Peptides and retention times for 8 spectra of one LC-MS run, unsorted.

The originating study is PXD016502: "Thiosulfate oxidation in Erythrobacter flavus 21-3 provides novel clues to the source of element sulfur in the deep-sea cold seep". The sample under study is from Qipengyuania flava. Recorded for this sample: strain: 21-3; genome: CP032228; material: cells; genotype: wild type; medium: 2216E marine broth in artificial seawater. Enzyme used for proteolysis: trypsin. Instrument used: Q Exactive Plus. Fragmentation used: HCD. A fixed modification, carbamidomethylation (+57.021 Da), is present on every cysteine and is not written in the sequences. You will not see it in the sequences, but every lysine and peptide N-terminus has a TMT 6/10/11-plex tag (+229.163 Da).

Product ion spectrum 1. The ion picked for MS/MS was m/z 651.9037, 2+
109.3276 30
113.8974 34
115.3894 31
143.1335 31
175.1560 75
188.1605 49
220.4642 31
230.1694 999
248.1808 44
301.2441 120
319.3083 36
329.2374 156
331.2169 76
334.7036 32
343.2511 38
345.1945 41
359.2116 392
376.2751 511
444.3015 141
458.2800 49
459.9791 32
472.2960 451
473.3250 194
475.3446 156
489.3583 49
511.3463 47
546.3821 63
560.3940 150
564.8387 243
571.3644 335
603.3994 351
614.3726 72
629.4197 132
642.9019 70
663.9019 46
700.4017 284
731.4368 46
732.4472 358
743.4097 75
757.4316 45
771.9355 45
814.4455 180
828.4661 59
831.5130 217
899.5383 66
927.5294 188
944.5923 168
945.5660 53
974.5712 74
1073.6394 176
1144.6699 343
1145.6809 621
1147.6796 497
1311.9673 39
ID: ELVEGGLK 99%
Explained peaks:
ion	m/z
y1	376.2751
y2	489.3583
y3	546.3821
y4	603.3994
y5	732.4472
y6	831.5130
y7	944.5923
b1	359.2116
b2	472.2960
b3	571.3644
b4	700.4017
b5	757.4316
b6	814.4455
b7	927.5294
a1	331.2169
a2	444.3015
a7	899.5383
p-H2O 2+	642.9019
cleaved tag	230.1694
Eluted at 18.7 min

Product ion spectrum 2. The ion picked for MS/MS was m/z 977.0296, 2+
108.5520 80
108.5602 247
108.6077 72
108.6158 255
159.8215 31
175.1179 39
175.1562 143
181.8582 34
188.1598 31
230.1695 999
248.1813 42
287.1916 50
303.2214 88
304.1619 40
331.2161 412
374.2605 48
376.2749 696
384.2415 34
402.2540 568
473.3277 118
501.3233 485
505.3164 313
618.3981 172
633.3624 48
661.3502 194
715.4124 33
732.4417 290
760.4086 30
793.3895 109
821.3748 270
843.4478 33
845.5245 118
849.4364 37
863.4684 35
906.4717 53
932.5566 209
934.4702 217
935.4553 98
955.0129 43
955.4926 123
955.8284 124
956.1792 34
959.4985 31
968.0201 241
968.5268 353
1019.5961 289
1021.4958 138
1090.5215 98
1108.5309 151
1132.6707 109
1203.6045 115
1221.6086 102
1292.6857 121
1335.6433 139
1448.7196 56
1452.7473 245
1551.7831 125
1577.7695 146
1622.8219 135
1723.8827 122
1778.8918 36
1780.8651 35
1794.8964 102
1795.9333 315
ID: TAVCCLSSLNLEK 99%
Explained peaks:
ion	m/z
y1	376.2749
y2	505.3164
y3	618.3981
y4	732.4417
y5	845.5245
y6	932.5566
y7	1019.5961
y8	1132.6707
y9	1292.6857
y10	1452.7473
y11	1551.7831
y12	1622.8219
b1	331.2161
b2	402.2540
b3	501.3233
b4	661.3502
b5	821.3748
b6	934.4702
b7	1021.4958
b8	1108.5309
b9	1221.6086
b10	1335.6433
b11	1448.7196
b12	1577.7695
y4-NH3	715.4124
b2-H2O	384.2415
b8-H2O	1090.5215
b9-H2O	1203.6045
a1	303.2214
a2	374.2605
a3	473.3277
a5	793.3895
a6	906.4717
p-H2O 2+	968.0201
p-NH3 2+	968.5268
cleaved tag	230.1695
Eluted at 23.9 min

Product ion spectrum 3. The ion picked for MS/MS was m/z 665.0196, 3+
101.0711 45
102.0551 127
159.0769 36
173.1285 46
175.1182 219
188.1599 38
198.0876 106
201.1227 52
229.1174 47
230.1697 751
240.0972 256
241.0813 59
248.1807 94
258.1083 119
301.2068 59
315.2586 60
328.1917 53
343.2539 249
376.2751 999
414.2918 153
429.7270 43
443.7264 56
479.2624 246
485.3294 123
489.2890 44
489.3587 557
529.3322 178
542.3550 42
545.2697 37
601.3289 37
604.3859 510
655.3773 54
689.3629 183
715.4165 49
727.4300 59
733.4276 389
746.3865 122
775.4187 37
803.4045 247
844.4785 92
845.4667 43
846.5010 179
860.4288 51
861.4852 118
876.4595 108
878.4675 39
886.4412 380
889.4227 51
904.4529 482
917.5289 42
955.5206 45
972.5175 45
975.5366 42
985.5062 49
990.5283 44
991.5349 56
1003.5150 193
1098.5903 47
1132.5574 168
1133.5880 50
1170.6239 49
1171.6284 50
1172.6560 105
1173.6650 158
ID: IWCGGTVEQEDLK 99%
Explained peaks:
ion	m/z
y1	376.2751
y2	489.3587
y3	604.3859
y4	733.4276
y5	861.4852
y6	990.5283
b1	343.2539
b2	529.3322
b3	689.3629
b4	746.3865
b5	803.4045
b6	904.4529
b7	1003.5150
b8	1132.5574
y4-H2O	715.4165
y6-H2O	972.5175
b6-H2O	886.4412
b7-H2O	985.5062
a1	315.2586
a6	876.4595
internal GT	159.0769
internal TV-CO	173.1285
internal TV	201.1227
internal VE	229.1174
internal EQ-H2O	240.0972
internal EQ	258.1083
imm Q	101.0711
imm E	102.0551
cleaved tag	230.1697
Eluted at 23.3 min

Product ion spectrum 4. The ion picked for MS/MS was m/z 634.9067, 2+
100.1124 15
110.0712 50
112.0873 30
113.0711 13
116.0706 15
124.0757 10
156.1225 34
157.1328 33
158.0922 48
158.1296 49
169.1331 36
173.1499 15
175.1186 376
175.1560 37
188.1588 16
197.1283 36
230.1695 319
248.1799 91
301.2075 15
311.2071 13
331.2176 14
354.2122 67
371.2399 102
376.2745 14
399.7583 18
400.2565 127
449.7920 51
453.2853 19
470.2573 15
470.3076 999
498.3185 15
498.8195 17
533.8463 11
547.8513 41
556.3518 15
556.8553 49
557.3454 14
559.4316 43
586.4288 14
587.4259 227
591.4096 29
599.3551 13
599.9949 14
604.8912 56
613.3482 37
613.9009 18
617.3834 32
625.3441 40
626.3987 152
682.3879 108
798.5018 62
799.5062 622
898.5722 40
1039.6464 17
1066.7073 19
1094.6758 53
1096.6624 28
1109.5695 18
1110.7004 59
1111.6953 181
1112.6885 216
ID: KPDVPVR 98%
Explained peaks:
ion	m/z
y1	175.1186
y3	371.2399
y4	470.3076
y6	682.3879
b1	587.4259
b3	799.5062
b4	898.5722
b4 2+	449.7920
b5 2+	498.3185
b6 2+	547.8513
y1-NH3	158.0922
y3-NH3	354.2122
y4-NH3	453.2853
a1	559.4316
p-NH3 2+	626.3987
internal VP-CO	169.1331
internal VP	197.1283
imm R-NH3	112.0873
cleaved tag	230.1695
b5 2+ M+1	498.8195
Eluted at 11.4 min

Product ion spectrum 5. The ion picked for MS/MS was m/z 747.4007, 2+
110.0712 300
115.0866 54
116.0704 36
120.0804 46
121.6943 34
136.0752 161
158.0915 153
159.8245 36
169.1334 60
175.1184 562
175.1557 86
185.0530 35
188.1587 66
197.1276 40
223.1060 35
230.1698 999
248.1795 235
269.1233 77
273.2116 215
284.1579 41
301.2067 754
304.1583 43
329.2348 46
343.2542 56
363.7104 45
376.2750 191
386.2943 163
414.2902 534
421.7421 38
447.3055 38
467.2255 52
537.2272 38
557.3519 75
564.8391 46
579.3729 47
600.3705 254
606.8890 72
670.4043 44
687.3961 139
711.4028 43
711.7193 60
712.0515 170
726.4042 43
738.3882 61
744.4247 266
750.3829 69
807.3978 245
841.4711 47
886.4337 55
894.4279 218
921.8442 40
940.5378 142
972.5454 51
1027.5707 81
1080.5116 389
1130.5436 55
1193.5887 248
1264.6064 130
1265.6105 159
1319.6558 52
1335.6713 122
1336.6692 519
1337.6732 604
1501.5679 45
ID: AIWSGPVSYER 99%
Explained peaks:
ion	m/z
y1	175.1184
y2	304.1583
y3	467.2255
y6	750.3829
y7	807.3978
y8	894.4279
y9	1080.5116
y10	1193.5887
b1	301.2067
b2	414.2902
b3	600.3705
b4	687.3961
b5	744.4247
b6	841.4711
b7	940.5378
b8	1027.5707
y1-NH3	158.0915
y4-NH3	537.2272
b5-H2O	726.4042
a1	273.2116
a2	386.2943
p-H2O 2+	738.3882
internal PV-CO	169.1334
internal PV	197.1276
internal PVS	284.1579
imm Y	136.0752
cleaved tag	230.1698
Eluted at 22.2 min

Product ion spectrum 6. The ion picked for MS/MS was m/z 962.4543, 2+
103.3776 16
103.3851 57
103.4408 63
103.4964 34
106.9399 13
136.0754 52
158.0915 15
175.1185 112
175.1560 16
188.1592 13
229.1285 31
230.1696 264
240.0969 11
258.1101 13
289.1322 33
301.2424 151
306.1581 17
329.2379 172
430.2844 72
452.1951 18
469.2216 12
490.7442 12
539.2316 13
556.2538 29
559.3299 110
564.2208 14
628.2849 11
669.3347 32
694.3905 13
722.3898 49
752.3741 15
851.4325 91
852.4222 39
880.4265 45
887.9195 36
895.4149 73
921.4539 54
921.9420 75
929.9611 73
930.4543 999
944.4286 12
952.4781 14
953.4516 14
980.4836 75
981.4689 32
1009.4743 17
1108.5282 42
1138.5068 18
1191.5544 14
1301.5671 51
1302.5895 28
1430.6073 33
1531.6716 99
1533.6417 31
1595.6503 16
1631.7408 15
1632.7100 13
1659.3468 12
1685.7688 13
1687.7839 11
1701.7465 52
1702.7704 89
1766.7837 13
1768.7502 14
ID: VTEYEEQM[Oxidation]LSYMR 99%
Explained peaks:
ion	m/z
y1	175.1185
y2	306.1581
y3	469.2216
y4	556.2538
y5	669.3347
y7	944.4286
b1	329.2379
b2	430.2844
b3	559.3299
b4	722.3898
b5	851.4325
b6	980.4836
b7	1108.5282
y1-NH3	158.0915
y2-NH3	289.1322
y3-NH3	452.1951
y4-NH3	539.2316
y6-CH4SO	752.3741
y7-CH4SO	880.4265
y8-CH4SO	1009.4743
y12-CH4SO	1531.6716
a1	301.2424
a4	694.3905
a6	952.4781
p-CH4SO 2+	930.4543
p-H2O 2+	953.4516
imm Y	136.0754
cleaved tag	230.1696
Eluted at 21.7 min

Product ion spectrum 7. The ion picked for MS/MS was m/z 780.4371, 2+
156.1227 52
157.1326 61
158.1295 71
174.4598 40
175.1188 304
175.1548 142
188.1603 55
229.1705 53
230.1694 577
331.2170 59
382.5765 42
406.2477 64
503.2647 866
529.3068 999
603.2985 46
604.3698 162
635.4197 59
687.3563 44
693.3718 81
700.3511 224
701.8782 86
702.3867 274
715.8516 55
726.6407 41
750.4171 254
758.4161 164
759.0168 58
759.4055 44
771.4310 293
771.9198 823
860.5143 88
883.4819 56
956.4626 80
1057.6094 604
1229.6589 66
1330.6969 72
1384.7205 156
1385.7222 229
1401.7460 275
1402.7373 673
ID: TGDKPGWGQR 99%
Explained peaks:
ion	m/z
y1	175.1188
y5	603.2985
y6	700.3511
y7	1057.6094
y7 2+	529.3068
y9	1229.6589
b1	331.2170
b3	503.2647
b4	860.5143
p-H2O 2+	771.4310
p-NH3 2+	771.9198
cleaved tag	230.1694
Eluted at 12.0 min

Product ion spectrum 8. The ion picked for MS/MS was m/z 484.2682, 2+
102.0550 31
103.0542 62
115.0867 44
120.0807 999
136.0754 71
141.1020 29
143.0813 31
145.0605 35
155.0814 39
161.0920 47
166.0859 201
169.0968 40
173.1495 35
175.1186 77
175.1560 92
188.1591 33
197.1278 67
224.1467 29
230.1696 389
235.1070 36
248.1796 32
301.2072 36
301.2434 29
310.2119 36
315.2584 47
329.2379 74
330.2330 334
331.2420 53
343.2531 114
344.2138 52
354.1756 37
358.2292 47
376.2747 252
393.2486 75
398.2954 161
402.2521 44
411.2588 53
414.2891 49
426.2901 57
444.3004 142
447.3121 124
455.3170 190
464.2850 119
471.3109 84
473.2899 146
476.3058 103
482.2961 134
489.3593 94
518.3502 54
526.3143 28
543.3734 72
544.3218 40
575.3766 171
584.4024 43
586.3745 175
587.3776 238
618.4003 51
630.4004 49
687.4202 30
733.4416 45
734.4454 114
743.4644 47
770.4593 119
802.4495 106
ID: LTVSGDF 99%
Explained peaks:
ion	m/z
y1	166.0859
b1	343.2531
b2	444.3004
b3	543.3734
b4	630.4004
b5	687.4202
b6	802.4495
b2-H2O	426.2901
a1	315.2584
imm F	120.0807
cleaved tag	230.1696
Eluted at 24.8 min